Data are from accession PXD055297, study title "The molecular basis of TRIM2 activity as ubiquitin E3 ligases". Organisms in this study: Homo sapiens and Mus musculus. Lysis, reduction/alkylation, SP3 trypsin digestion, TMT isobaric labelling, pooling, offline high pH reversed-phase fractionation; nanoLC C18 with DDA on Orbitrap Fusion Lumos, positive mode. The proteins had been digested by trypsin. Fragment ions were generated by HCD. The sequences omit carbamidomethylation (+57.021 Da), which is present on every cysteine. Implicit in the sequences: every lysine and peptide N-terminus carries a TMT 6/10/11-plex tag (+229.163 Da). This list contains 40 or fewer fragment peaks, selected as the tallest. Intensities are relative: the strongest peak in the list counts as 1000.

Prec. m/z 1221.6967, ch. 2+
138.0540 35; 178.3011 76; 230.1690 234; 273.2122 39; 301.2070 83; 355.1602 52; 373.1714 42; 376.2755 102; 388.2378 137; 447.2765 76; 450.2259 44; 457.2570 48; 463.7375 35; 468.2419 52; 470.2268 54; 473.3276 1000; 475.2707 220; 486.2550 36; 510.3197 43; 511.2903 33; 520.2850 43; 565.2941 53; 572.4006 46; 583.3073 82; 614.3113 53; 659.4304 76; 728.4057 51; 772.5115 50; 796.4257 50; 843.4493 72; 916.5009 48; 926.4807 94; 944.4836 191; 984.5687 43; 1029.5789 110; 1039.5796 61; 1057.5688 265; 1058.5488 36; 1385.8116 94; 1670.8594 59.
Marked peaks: {"y1": 376.2755, "y2": 473.3276, "y3": 572.4006, "y4": 659.4304, "y5": 772.5115, "y11": 1385.8116, "y17^2": 984.5687, "b1": 301.2070, "b2": 388.2378, "b3": 475.2707, "b7": 843.4493, "b8": 944.4836, "b9": 1057.5688, "b15": 1670.8594, "b3-18": 457.2570, "b8-18": 926.4807, "b9-18": 1039.5796, "a1": 273.2122, "a3": 447.2765, "a9": 1029.5789, "internal PSST": 373.1714, "internal PPSST": 470.2268, "internal PSSTI": 486.2550, "internal PPSSTI": 583.3073, "internal PSTSLQ": 614.3113, "intact tag": 230.1690}
Shortlist: {"ASSPPSSTIPSTSLQLSVPK": "99%"}
Theoretical neutral mass: 2441.3783 Da
Backbone bonds with an ion: 11 of 19
Measured neutral mass: 2441.379 Da
Residues the ladder does not order: P4-S7, P10-Q15